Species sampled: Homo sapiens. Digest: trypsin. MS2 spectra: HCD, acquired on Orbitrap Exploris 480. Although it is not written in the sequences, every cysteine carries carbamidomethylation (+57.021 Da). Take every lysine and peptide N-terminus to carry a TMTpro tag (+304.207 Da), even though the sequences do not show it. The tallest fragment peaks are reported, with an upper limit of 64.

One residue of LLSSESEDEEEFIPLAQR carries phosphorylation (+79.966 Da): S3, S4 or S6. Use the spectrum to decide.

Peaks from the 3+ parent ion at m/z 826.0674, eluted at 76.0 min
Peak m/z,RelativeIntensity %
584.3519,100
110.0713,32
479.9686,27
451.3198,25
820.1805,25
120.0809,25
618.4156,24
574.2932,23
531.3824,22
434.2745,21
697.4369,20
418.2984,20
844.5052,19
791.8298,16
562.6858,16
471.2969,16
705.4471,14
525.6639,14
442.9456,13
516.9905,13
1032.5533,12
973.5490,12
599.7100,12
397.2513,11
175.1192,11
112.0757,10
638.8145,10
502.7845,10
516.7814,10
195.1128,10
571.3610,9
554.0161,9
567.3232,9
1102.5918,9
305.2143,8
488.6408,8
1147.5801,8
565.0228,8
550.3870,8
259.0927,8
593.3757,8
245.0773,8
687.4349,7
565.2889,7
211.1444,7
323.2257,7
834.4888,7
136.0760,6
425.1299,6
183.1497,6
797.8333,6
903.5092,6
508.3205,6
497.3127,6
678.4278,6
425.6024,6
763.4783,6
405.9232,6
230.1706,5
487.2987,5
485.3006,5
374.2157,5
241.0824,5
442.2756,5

It is on S6, making the peptide LLSSES(+79.97)EDEEEFIPLAQR. A modification at S6 accounts for b4 at 705.4471 and b5 at 834.4888, whereas one at S4 does not. The evidence from b3 at 618.4156, b4 at 705.4471 and b5 at 834.4888 fits S6 and not S3.

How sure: 99%
Peaks accounted for:
120.0809 Imm-F
175.1192 y1
183.1497 IP-CO internal
211.1444 IP internal
241.0824 EE-H2O internal
245.0773 ED internal
259.0927 EE internal
305.2143 intact tag
374.2157 y3
418.2984 b1
471.2969 FIPL internal
487.2987 y4
531.3824 b2
567.3232 y5-NH3
584.3519 y5
618.4156 b3
687.4349 b4-H2O
697.4369 y6
705.4471 b4
834.4888 b5
844.5052 y7
903.5092 b6-H3PO4
973.5490 y8
1032.5533 b7-H3PO4
1102.5918 y9
1147.5801 b8-H3PO4